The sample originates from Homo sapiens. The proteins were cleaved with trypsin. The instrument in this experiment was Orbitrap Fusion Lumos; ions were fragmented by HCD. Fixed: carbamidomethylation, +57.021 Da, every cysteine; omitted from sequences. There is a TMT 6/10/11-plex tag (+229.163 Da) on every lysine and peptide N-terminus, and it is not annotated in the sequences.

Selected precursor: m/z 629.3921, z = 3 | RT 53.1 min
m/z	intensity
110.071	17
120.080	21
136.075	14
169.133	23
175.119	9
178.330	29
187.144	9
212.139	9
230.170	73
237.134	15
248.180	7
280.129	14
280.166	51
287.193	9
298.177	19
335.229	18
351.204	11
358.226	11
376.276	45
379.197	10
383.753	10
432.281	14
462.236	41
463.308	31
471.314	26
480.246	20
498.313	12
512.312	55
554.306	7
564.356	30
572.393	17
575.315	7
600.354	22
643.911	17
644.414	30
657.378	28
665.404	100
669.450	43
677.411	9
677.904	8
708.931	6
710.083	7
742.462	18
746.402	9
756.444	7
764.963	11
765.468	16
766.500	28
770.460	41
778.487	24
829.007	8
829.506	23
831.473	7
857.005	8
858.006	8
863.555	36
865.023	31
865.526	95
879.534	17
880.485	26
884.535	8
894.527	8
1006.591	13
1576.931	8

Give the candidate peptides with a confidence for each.
GALEGLPRPPPPVK
Estimated probability: 99%

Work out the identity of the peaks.
230.170 (tag ion); 287.193 (b1); 335.229 (y4 2+); 358.226 (b2); 376.276 (y1); 383.753 (y5 2+); 432.281 (y6 2+); 471.314 (b3); 512.312 (b8 2+); 572.393 (y3); 600.354 (b4); 643.911 (y10 2+); 657.378 (b5); 669.450 (y4); 742.462 (a6); 764.963 (y12 2+); 765.468 (y12 2+ isotope); 766.500 (y5); 770.460 (b6); 863.555 (y6); 1006.591 (b8-NH3)

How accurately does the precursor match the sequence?
Taking 629.3924 as the calculated m/z, the error equals -0.5 ppm.